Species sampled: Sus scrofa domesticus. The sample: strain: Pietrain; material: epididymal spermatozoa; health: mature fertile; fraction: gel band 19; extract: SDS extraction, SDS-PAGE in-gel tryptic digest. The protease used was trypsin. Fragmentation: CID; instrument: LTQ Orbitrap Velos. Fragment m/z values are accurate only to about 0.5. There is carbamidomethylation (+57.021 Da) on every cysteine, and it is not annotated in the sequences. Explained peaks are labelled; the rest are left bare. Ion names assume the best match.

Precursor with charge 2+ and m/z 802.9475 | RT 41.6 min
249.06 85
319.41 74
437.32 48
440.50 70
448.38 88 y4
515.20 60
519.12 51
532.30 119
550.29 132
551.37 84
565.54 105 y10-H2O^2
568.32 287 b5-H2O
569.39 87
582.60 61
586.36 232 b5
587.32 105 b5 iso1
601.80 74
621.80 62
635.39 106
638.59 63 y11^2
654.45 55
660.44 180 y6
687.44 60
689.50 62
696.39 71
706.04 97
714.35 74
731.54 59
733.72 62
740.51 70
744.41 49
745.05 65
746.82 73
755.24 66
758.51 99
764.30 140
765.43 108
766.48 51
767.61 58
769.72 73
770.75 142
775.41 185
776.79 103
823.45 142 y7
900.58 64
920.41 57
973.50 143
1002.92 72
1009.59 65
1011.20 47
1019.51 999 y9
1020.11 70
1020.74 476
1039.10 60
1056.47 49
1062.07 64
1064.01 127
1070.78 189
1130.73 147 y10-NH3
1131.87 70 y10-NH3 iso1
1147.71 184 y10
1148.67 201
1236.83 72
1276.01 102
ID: ETVKQPVYIVDVSK
Probability: 99%
Chemical formula: C73H121N17O23
Monoisotopic mass: 1603.8821 Da